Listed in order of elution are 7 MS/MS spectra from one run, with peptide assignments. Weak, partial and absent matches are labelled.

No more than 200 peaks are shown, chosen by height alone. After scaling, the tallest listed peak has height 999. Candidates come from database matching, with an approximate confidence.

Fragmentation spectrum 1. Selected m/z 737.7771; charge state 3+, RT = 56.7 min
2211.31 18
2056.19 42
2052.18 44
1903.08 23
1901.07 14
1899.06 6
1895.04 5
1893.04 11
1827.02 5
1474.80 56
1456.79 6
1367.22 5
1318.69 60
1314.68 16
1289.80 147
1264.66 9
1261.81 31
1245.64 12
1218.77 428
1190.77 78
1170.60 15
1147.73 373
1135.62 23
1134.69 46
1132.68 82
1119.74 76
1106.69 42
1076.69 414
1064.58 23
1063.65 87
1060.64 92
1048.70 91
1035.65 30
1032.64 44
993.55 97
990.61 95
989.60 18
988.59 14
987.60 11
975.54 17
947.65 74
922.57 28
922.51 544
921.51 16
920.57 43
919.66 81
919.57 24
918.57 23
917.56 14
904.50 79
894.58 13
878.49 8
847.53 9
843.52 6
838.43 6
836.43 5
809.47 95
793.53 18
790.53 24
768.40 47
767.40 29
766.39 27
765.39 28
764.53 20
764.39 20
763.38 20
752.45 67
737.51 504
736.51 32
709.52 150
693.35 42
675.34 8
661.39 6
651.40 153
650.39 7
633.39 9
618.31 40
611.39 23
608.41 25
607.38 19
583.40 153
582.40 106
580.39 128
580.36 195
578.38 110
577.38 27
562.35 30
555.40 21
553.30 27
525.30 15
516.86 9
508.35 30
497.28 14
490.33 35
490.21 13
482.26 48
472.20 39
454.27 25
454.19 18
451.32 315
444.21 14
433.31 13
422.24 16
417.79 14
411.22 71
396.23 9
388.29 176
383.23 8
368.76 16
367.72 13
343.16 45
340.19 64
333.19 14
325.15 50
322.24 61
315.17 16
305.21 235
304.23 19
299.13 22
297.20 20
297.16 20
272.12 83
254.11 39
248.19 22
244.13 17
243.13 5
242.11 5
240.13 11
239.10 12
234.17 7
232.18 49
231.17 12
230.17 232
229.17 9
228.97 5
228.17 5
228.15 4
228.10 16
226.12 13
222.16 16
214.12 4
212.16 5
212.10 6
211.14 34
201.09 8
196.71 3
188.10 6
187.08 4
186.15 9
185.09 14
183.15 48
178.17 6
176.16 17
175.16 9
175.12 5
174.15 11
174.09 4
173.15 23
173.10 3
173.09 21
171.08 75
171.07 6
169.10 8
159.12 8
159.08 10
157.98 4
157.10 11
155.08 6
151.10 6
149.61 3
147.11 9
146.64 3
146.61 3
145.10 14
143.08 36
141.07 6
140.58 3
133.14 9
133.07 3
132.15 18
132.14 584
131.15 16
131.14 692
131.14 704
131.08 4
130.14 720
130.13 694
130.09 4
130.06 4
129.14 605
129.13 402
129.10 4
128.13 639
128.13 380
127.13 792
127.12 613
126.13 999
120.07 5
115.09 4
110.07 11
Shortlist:
#1 [+304.2071]-K[+304.2071]PLEAAAP[+15.9949]GTAEK[+304.2071] [strong]
Ion assignments: 115.09 int. AA-CO | 126.13 reporter ion | 127.12 reporter ion | 127.13 reporter ion | 128.13 reporter ion | 128.13 reporter ion | 129.13 reporter ion | 129.14 reporter ion | 130.13 reporter ion | 130.14 reporter ion | 131.08 int. GT-CO | 131.14 reporter ion | 131.14 reporter ion | 131.15 reporter ion | 132.14 reporter ion | 132.15 reporter ion | 133.14 reporter ion | 141.07 int. GT-H2O | 143.08 int. AA | 145.10 int. TA-CO | 155.08 int. TA-H2O | 157.10 int. AP[+15.9949]-CO | 159.08 int. GT | 171.08 int. P[+15.9949]G | 173.09 int. TA | 174.09 int. TA isotope | 183.15 int. PL-CO | 185.09 int. AP[+15.9949] | 201.09 int. EA | 211.14 int. PL | 214.12 int. AAA | 242.11 int. AP[+15.9949]G | 243.13 int. LE | 254.11 int. EAA-H2O | 272.12 int. EAA | 305.21 whole tag | 340.19 int. PLE | 343.16 int. EAAA | 367.72 y(4)-H2O++ | 396.23 y(5)-H2O++ | 411.22 int. PLEA | 417.79 b(2)++ | 433.31 y(1)-H2O | 451.32 y(1) | 472.20 int. P[+15.9949]GTAE | 482.26 int. PLEAA | 497.28 y(7)++ | 553.30 int. PLEAAA | 562.35 y(2)-H2O | 580.36 y(2) | 633.39 y(3)-H2O | 651.40 y(3) | 709.52 a(1) | 752.45 y(4) | 809.47 y(5) | 904.50 y(6)-H2O | 919.66 a(3) | 922.51 y(6) | 947.65 b(3) | 975.54 y(7)-H2O | 993.55 y(7) | 1048.70 a(4) | 1064.58 y(8) | 1076.69 b(4) | 1119.74 a(5) | 1135.62 y(9) | 1147.73 b(5) | 1190.77 a(6) | 1218.77 b(6) | 1261.81 a(7) | 1264.66 y(10) | 1289.80 b(7) | 1456.79 y(12)-H2O | 1474.80 y(12) | 2211.31 p

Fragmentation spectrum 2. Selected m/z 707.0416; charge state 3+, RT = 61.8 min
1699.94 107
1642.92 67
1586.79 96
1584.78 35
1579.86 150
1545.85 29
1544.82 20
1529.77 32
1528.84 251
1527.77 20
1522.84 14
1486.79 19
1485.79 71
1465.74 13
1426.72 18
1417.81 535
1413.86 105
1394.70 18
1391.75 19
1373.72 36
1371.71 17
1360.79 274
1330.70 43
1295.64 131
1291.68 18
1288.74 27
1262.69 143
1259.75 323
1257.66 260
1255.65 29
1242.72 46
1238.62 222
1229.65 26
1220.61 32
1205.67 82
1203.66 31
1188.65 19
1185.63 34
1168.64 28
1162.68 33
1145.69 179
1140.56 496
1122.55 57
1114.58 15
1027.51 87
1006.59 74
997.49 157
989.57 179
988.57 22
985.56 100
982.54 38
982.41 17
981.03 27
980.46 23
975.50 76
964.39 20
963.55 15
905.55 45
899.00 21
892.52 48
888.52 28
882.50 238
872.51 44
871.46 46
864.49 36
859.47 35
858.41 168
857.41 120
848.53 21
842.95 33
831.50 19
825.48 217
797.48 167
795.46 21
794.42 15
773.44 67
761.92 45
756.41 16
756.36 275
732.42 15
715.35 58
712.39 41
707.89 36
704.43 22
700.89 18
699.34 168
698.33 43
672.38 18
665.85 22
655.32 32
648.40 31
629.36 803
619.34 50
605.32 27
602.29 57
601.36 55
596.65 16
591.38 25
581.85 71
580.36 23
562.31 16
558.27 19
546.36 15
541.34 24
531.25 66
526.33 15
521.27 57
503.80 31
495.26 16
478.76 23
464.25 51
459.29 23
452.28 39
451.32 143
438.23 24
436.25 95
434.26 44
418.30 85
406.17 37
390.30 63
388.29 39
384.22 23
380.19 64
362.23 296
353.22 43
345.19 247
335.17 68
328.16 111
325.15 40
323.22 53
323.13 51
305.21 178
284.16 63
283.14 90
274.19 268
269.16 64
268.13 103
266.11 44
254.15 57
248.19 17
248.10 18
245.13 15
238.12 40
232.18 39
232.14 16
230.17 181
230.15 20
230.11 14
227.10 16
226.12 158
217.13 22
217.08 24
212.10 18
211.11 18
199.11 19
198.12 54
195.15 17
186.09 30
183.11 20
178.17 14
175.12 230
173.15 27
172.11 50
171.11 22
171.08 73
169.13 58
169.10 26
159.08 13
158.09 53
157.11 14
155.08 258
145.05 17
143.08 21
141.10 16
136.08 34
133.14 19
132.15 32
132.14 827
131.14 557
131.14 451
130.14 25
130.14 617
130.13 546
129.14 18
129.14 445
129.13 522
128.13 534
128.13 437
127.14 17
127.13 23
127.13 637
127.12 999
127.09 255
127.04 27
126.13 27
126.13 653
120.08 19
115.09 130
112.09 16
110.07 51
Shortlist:
#1 [+304.2071]-GPP[+15.9949]GPVGPP[+15.9949]GLTGPAGEP[+15.9949]GR [moderate]
Ion assignments: 112.09 imm. R-NH3 | 126.13 reporter ion | 126.13 reporter ion | 127.12 reporter ion | 127.13 reporter ion | 127.13 reporter ion | 127.14 reporter ion | 128.13 reporter ion | 128.13 reporter ion | 129.13 reporter ion | 129.14 reporter ion | 129.14 reporter ion | 130.13 reporter ion | 130.14 reporter ion | 130.14 reporter ion | 131.14 reporter ion | 131.14 reporter ion | 132.14 reporter ion | 132.15 reporter ion | 133.14 reporter ion | 157.11 y(1)-H2O | 158.09 y(1)-NH3 | 175.12 y(1) | 226.12 int. GPA | 232.14 y(2) | 268.13 int. PP[+15.9949]G | 283.14 int. GPAG | 305.21 whole tag | 325.15 int. GPP[+15.9949]G | 328.16 y(3)-NH3 | 345.19 y(3) | 362.23 b(1) | 459.29 b(2) | 464.25 int. PP[+15.9949]GPV | 521.27 int. PP[+15.9949]GPVG | 531.25 y(5) | 601.36 a(4) | 602.29 y(6) | 629.36 b(4) | 699.34 y(7) | 756.36 y(8) | 797.48 a(6) | 825.48 b(6) | 857.41 y(9) | 864.49 b(7)-H2O | 882.50 b(7) | 1027.51 y(11) | 1122.55 y(12)-H2O | 1140.56 y(12) | 1529.77 y(17)-H2O

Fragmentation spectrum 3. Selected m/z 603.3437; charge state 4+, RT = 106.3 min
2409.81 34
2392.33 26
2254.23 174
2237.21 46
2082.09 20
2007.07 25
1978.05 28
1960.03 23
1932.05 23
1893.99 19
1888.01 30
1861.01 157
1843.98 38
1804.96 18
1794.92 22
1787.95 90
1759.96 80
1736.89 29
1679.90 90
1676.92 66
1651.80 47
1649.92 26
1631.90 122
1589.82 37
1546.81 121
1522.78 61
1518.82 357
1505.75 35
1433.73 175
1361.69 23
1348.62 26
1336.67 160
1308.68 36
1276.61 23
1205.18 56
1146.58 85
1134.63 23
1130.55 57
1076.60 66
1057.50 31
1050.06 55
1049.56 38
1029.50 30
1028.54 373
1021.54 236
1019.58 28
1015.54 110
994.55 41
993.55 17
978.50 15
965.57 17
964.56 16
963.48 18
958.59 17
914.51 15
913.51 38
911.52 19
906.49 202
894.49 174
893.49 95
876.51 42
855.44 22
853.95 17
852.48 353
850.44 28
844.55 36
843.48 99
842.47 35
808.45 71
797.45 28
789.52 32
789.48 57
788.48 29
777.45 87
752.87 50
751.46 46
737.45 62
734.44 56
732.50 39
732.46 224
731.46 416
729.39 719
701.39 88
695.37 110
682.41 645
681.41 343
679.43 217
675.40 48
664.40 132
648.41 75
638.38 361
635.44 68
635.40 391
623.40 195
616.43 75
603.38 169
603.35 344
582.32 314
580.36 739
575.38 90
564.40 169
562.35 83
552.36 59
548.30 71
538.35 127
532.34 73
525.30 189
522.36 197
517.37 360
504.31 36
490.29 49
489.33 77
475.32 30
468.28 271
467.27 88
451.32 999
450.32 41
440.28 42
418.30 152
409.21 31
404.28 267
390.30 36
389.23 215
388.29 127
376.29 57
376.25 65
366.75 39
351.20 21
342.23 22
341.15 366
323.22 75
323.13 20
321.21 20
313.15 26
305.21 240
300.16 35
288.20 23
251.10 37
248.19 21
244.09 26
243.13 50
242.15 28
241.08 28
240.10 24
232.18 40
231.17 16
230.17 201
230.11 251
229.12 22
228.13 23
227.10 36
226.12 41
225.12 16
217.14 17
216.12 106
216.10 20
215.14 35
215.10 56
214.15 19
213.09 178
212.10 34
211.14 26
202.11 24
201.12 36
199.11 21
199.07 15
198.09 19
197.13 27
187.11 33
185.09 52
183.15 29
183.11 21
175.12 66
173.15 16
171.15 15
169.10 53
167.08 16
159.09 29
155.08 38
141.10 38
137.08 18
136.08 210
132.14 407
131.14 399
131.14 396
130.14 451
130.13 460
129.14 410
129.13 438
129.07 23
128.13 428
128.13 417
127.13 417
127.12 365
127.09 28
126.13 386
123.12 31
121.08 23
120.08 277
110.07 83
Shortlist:
#1 [+304.2071]-VLVDINNPEPLIQTAK[+304.2071] plus a calcium ion in place of two protons (+37.947 Da), site not determined [strong]
Ion assignments: 126.13 reporter ion | 127.12 reporter ion | 127.13 reporter ion | 128.13 reporter ion | 128.13 reporter ion | 129.13 reporter ion | 129.14 reporter ion | 130.13 reporter ion | 130.14 reporter ion | 131.14 reporter ion | 131.14 reporter ion | 132.14 reporter ion | 305.21 whole tag | 376.29 a(1) | 404.28 b(1) | 451.32 y(1) | 517.37 b(2) | 522.36 y(2) | 616.43 b(3) | 623.40 y(3) | 731.46 b(4) | 732.46 b(4) isotope | 734.44 y(4)-NH3 | 751.46 y(4) | 844.55 b(5) | 958.59 b(6) | 1308.68 a(9) | 1336.67 b(9) | 1433.73 b(10) | 1518.82 a(11) | 1546.81 b(11) | 1679.90 y(12) | 1759.96 a(13) | 1787.95 b(13) | 1794.92 y(13) | 1893.99 y(14) | 1932.05 a(15) | 1960.03 b(15) | 2007.07 y(15)

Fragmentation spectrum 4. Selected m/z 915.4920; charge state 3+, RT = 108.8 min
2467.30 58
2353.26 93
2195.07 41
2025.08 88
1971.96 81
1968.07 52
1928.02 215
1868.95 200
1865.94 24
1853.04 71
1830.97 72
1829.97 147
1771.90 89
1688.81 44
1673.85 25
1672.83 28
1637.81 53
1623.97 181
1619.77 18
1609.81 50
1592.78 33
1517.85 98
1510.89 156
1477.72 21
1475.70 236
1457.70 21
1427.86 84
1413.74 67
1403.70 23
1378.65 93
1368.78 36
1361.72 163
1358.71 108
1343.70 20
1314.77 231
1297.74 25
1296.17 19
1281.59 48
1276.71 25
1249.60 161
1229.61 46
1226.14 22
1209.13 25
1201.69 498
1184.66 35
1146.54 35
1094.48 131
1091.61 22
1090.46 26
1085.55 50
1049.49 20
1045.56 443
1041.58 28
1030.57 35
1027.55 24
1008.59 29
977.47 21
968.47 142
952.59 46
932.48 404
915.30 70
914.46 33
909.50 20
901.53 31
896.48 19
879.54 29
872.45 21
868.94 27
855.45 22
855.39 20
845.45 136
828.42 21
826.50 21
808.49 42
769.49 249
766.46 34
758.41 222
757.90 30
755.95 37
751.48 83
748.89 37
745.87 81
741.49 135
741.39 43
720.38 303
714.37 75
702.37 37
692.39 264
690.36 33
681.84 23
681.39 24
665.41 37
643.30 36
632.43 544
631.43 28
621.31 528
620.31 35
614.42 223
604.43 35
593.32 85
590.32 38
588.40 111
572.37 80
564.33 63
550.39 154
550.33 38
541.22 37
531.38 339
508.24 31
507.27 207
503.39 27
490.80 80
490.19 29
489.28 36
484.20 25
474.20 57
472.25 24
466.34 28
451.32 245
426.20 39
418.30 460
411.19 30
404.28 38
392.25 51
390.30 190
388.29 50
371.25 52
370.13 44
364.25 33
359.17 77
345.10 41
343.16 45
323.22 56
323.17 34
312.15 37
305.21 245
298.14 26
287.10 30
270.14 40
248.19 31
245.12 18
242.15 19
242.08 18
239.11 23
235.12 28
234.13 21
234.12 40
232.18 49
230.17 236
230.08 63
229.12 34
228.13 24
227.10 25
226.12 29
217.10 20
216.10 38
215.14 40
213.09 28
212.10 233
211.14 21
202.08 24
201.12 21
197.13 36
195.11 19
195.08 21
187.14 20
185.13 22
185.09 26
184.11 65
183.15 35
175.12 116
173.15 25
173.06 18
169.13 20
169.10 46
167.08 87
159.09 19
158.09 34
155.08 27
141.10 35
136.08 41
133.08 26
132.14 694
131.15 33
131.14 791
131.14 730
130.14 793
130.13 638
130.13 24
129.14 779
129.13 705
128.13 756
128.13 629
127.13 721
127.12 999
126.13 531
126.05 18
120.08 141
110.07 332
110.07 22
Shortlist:
#1 [+304.2071]-SDNVPPPTDLQFVELTDVK[+304.2071] plus a sodium ion in place of a proton (+21.982 Da), site not determined [strong]
Ion assignments: 120.08 imm. F | 126.13 reporter ion | 127.12 reporter ion | 127.13 reporter ion | 128.13 reporter ion | 128.13 reporter ion | 129.13 reporter ion | 129.14 reporter ion | 130.13 reporter ion | 130.13 reporter ion | 130.14 reporter ion | 131.14 reporter ion | 131.14 reporter ion | 131.15 reporter ion | 132.14 reporter ion | 305.21 whole tag | 364.25 a(1) | 392.25 b(1) | 451.32 y(1) | 507.27 b(2) | 550.39 y(2) | 593.32 a(3) | 621.31 b(3) | 665.41 y(3) | 692.39 a(4) | 702.37 b(4)-H2O | 720.38 b(4) | 766.46 y(4) | 879.54 y(5) | 896.48 b(6)-H2O | 1008.59 y(6) | 1249.60 b(9) | 1609.81 a(12) | 1637.81 b(12) | 1928.02 y(14) | 2025.08 y(15) | 2195.07 b(17)

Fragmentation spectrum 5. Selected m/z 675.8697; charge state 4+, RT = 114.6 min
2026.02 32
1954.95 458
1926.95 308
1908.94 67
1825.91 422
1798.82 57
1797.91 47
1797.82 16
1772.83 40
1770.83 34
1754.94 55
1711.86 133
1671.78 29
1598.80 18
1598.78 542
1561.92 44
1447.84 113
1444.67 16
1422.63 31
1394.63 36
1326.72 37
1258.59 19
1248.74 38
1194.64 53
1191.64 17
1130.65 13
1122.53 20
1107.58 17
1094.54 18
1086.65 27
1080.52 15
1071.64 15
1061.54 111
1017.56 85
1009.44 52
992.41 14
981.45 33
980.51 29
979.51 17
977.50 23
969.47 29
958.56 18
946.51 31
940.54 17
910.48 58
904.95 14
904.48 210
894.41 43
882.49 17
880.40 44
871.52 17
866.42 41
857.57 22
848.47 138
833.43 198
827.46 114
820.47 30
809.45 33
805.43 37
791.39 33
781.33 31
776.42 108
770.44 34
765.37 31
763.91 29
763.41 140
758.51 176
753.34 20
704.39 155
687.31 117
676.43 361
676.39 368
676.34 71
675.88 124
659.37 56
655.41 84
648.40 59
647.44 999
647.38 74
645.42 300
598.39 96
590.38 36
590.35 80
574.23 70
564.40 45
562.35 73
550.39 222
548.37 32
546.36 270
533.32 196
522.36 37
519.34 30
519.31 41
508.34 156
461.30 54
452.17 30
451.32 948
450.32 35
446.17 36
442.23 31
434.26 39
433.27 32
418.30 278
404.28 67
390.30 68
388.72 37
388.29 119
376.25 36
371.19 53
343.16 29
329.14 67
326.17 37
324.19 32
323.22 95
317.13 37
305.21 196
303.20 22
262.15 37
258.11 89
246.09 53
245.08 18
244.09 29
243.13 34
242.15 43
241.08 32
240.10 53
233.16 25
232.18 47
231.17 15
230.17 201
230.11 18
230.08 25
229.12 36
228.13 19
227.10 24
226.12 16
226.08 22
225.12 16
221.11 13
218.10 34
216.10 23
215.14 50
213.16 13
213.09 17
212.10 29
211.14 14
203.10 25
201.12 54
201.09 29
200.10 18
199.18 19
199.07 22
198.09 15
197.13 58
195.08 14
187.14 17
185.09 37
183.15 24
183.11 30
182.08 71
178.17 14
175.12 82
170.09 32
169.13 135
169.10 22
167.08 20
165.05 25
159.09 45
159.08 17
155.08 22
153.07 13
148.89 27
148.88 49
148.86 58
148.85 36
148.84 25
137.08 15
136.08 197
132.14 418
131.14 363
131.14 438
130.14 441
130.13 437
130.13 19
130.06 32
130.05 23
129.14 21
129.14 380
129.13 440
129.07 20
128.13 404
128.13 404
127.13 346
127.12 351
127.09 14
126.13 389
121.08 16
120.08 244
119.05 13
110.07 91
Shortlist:
#1 [+304.2071]-LDGNELDLSLSDLNEVPVK[+304.2071] with a sodium ion in place of a proton (+21.982 Da) (unlocalised) [strong]
Ion assignments: 126.13 reporter ion | 127.12 reporter ion | 127.13 reporter ion | 128.13 reporter ion | 128.13 reporter ion | 129.13 reporter ion | 129.14 reporter ion | 129.14 reporter ion | 130.13 reporter ion | 130.13 reporter ion | 130.14 reporter ion | 131.14 reporter ion | 131.14 reporter ion | 132.14 reporter ion | 169.13 int. VP-CO | 183.11 int. LS-H2O | 197.13 int. VP | 201.12 int. LS | 215.14 int. EL-CO | 216.10 int. NE-CO | 225.12 int. EL-H2O | 226.08 int. NE-H2O | 228.13 int. LN | 229.12 int. LD | 243.13 int. EL | 244.09 int. NE | 305.21 whole tag | 326.17 int. EVP | 343.16 int. NEV | 390.30 a(1) | 418.30 b(1) | 451.32 y(1) | 452.17 int. SD[+21.9819]LN | 533.32 b(2) | 550.39 y(2) | 562.35 a(3) | 590.35 b(3) | 647.44 y(3) | 676.39 a(4) | 704.39 b(4) | 805.43 a(5) | 820.47 y(12)++ | 833.43 b(5) | 946.51 b(6) | 1061.54 b(7) | 1326.72 y(9) | 1598.78 b(12) | 1711.86 b(13) | 1754.94 y(13) | 1797.91 a(14) | 1825.91 b(14) | 1926.95 a(15) | 1954.95 b(15)

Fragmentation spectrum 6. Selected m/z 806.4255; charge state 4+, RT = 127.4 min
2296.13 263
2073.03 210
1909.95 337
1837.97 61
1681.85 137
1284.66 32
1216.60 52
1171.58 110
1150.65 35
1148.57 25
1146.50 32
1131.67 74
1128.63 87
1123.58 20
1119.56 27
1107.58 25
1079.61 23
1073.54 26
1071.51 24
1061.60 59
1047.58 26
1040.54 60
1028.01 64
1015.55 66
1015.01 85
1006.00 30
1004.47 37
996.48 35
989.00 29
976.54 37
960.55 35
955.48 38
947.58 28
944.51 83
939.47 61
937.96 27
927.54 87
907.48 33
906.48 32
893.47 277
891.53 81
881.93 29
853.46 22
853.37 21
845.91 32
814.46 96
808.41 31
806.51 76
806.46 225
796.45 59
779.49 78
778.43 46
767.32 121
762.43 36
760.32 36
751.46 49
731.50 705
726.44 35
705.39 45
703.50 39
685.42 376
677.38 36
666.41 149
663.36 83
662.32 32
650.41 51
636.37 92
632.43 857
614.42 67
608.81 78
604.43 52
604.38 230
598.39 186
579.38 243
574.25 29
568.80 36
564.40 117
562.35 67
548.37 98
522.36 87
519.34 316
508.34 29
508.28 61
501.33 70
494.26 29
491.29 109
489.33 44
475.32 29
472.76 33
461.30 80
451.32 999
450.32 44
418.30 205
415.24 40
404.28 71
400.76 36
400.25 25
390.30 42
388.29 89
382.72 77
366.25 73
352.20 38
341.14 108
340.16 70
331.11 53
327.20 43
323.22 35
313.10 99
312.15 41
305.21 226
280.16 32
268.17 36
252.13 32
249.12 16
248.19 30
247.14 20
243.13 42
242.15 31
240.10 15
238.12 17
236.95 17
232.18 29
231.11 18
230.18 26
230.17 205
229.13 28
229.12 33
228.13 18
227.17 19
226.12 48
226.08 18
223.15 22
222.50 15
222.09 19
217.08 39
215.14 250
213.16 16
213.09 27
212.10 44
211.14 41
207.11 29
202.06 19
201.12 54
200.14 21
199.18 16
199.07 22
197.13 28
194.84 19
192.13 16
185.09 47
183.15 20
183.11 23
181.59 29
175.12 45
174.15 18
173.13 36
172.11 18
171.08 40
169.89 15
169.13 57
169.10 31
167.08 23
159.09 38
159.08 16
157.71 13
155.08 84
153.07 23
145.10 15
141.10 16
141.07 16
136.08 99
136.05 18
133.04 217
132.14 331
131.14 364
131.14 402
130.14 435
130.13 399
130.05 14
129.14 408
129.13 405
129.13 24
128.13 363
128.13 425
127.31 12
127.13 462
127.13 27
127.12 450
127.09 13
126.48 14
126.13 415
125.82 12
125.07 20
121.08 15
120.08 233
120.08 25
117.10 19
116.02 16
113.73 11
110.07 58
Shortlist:
#1 [+304.2071]-LTLVC[+57.0215]STAPGPLELDLTGDLESFK[+304.2071] and a calcium ion in place of two protons (+37.947 Da), position not fixed by the fragments [strong]
Ion assignments: 120.08 imm. F | 121.08 imm. F isotope | 126.13 reporter ion | 127.09 int. PG-CO | 127.12 reporter ion | 127.13 reporter ion | 127.13 reporter ion | 128.13 reporter ion | 128.13 reporter ion | 129.13 reporter ion | 129.13 reporter ion | 129.14 reporter ion | 130.13 reporter ion | 130.14 reporter ion | 131.14 reporter ion | 131.14 reporter ion | 132.14 reporter ion | 133.04 imm. C(cam) | 141.07 int. TG-H2O | 141.10 int. AP-CO | 155.08 int. PG | 159.08 int. TG | 169.10 int. AP | 183.15 int. PL-CO | 197.13 int. TL-H2O | 199.07 int. ES-H2O | 201.12 int. LD-CO | 211.14 int. PL | 213.16 int. LV | 215.14 int. TL | 217.08 int. ES | 226.12 int. APG | 229.12 int. LD | 243.13 int. LE | 252.13 int. PGP | 268.17 int. GPL | 305.21 whole tag | 390.30 a(1) | 418.30 b(1) | 451.32 y(1) | 501.33 b(2)-H2O | 519.34 b(2) | 598.39 y(2) | 604.43 a(3) | 614.42 b(3)-H2O | 632.43 b(3) | 685.42 y(3) | 703.50 a(4) | 731.50 b(4) | 796.45 y(4)-H2O | 814.46 y(4) | 845.91 y(12)-H2O++ | 891.53 b(5) | 927.54 y(5) | 960.55 b(6)-H2O | 1028.01 y(16)-H2O++ | 1061.60 b(7)-H2O | 1079.61 b(7) | 1150.65 b(8) | 1681.85 b(13) | 1909.95 b(15) | 2073.03 y(16) | 2296.13 b(19)

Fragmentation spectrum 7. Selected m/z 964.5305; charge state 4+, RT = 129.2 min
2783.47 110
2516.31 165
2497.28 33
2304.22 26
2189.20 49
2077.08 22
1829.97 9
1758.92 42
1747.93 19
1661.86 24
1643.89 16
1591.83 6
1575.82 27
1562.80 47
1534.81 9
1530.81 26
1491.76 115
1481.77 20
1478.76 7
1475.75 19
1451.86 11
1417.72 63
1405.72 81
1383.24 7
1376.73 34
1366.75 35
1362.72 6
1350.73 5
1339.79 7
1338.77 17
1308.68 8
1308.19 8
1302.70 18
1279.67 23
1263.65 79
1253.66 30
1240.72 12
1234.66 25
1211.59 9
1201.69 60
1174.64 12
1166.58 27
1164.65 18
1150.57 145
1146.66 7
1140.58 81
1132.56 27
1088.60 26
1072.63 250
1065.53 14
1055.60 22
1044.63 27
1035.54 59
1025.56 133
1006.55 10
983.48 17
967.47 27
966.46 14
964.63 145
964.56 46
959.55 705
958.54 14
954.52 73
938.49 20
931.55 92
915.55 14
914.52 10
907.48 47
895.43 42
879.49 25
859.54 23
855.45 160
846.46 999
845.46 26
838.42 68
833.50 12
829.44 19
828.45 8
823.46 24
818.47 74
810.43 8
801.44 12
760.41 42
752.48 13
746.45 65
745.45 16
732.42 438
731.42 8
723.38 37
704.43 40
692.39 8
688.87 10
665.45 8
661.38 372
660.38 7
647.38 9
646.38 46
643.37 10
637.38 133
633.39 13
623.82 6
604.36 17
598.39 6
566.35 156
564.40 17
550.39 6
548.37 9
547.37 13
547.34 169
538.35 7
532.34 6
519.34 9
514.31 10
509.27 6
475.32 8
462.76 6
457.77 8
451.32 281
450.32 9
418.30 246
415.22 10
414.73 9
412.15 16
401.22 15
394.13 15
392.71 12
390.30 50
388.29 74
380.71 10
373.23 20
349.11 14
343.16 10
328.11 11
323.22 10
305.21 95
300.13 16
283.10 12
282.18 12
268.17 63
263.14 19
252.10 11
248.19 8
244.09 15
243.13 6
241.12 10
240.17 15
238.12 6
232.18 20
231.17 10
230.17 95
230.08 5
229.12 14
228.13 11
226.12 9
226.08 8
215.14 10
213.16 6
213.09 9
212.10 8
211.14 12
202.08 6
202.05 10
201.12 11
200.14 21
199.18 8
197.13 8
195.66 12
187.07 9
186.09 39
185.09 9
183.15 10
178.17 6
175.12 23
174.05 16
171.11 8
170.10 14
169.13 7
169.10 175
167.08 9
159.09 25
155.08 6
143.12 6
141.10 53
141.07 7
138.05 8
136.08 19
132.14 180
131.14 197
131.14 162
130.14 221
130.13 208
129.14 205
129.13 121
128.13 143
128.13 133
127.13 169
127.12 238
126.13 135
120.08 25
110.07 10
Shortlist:
#1 [+304.2071]-IENANLIPAVPDDK[+304.2071]FQDLLDAVW[+31.9898]ADK[+304.2071] [strong]
Ion assignments: 120.08 imm. F | 126.13 reporter ion | 127.12 reporter ion | 127.13 reporter ion | 128.13 reporter ion | 128.13 reporter ion | 129.13 reporter ion | 129.14 reporter ion | 130.13 reporter ion | 130.14 reporter ion | 131.14 reporter ion | 131.14 reporter ion | 132.14 reporter ion | 141.10 int. PA-CO | 143.12 int. AV-CO | 159.09 imm. W | 169.10 int. PA | 169.13 int. VP-CO | 170.10 int. PA isotope | 171.11 int. AV | 183.15 int. IP-CO | 185.09 int. PD-CO | 186.09 int. NA | 187.07 int. DA | 197.13 int. VP | 200.14 int. NL-CO | 201.12 int. DL-CO | 211.14 int. IP | 213.09 int. PD | 226.08 int. EN-H2O | 228.13 int. NL | 229.12 int. DL | 244.09 int. EN | 268.17 int. PAV | 282.18 int. IPA | 300.13 int. NAN | 305.21 whole tag | 328.11 int. PDD | 390.30 a(1) | 418.30 b(1) | 451.32 y(1) | 519.34 a(2) | 547.34 b(2) | 566.35 y(2) | 633.39 a(3) | 637.38 y(3) | 643.37 b(3)-H2O | 661.38 b(3) | 704.43 a(4) | 732.42 b(4) | 760.41 int. PDDK[+304.2071] | 810.43 int. DDK[+304.2071]F | 818.47 a(5) | 823.46 int. DK[+304.2071]FQ | 828.45 b(5)-H2O | 829.44 b(5)-NH3 | 838.42 y(4)-NH3 | 846.46 b(5) | 855.45 y(4) | 907.48 int. PDDK[+304.2071]F | 931.55 a(6) | 954.52 y(5) | 959.55 b(6) | 1025.56 y(6) | 1035.54 int. PDDK[+304.2071]FQ | 1044.63 a(7) | 1055.60 b(7)-NH3 | 1072.63 b(7) | 1140.58 y(7) | 1240.72 b(9) | 1253.66 y(8) | 1308.19 y(17)++ | 1308.68 y(17)++ isotope | 1366.75 y(9) | 1383.24 y(19)-H2O++ | 1481.77 y(10) | 1591.83 y(11)-H2O | 2189.20 y(13) | 2304.22 y(14) | 2516.31 y(16) | 2783.47 y(19)

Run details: This sample is of Mus musculus origin. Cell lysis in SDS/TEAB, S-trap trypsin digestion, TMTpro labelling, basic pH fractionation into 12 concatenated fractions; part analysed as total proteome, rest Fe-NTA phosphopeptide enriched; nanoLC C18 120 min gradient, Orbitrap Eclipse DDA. The sample: material: chondrocytes; extract: total protein (unenriched); fraction: 10. Proteolysis was carried out with trypsin.